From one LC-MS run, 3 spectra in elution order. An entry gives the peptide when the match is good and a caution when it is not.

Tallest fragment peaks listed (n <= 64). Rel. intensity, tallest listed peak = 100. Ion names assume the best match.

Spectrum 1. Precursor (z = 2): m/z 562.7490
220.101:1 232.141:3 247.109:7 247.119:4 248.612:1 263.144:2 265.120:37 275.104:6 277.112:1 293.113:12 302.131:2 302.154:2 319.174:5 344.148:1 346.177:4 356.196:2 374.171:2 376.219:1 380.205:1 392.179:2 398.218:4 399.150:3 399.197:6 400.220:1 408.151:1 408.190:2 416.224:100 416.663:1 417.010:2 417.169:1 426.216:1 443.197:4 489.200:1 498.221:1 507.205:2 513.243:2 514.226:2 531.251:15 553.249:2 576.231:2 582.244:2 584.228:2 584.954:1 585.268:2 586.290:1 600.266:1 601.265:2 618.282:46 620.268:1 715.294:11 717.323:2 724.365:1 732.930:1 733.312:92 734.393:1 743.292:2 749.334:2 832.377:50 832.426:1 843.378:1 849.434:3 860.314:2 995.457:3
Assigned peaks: y(2) +GR = 232.141; y(3) +S = 319.174; y(4) +P = 416.224; y(5) +D = 531.251; y(6) +S = 618.282; y(7) +D = 733.312; b(3) +DYL = 392.179; b(4) +D = 507.205; y(4)-H2O = 398.218; y(4)-NH3 = 399.197; y(5)-H2O = 513.243; y(5)-NH3 = 514.226; y(6)-H2O = 600.266; y(6)-NH3 = 601.265; y(7)-H2O = 715.294; b(3)-H2O = 374.171; b(4)-H2O = 489.200; b(5)-H2O = 576.231
Best hit: DYLDSDPSGR
ID confidence: 98%
Chemical formula: C46H69N13O20
Monoisotopic mass: 1123.4782 Da
Error: +4.7 ppm
Matched intensity: 62%
Cleavages seen: 6 of 9
Observed mass: 1123.483 Da
Residues whose order the peaks leave open: D1-L3, G9-R10

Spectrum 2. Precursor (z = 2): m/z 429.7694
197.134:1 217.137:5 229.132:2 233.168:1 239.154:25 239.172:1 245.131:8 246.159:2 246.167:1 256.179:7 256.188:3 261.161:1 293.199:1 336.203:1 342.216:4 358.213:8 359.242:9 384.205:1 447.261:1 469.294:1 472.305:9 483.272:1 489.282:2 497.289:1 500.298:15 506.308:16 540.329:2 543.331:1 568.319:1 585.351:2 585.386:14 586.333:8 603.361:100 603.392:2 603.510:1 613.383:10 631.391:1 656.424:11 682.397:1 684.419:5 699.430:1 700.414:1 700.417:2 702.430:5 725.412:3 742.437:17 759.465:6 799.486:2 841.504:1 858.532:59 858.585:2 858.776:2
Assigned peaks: y(2) +AR = 246.159; y(3) +I = 359.242; y(5) +ML = 603.361; y(6) +R = 759.465; b(2) +VR = 256.179; b(4) +ML = 500.298; b(5) +I = 613.383; b(6) +A = 684.419; y(2)-NH3 = 229.132; y(3)-NH3 = 342.216; y(5)-NH3 = 586.333; y(6)-NH3 = 742.437; b(2)-NH3 = 239.154; b(4)-NH3 = 483.272; a(4) = 472.305; a(5) = 585.386; a(6) = 656.424; prec = 858.532; internal ML-CO = 217.137; internal ML = 245.131; internal MLI = 358.213
Best hit: VRMLIAR
ID confidence: 65%
Observed mass: 857.524 Da

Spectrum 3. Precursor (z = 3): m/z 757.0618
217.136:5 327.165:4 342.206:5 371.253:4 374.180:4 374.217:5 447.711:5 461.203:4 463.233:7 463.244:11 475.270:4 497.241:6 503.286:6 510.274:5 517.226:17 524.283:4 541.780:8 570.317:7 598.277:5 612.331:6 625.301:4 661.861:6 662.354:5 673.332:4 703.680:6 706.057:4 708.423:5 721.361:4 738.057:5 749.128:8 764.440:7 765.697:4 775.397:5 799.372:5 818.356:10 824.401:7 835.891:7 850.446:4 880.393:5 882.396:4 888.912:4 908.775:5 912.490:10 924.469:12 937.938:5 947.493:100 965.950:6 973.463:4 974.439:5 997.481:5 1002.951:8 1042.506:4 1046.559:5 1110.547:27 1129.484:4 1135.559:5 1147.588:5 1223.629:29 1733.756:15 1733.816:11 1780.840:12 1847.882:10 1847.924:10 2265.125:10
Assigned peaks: y(11)²⁺ = 661.861; b(8) = 947.493
Best hit: ILTERGYNFTTTAEREIVR
ID confidence: 20%
Alternatives: LDFISNRTVLISVETENYR - 10%
Observed mass: 2268.164 Da

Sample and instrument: Digestion was done with trypsin. Spectrometer: timsTOF Pro.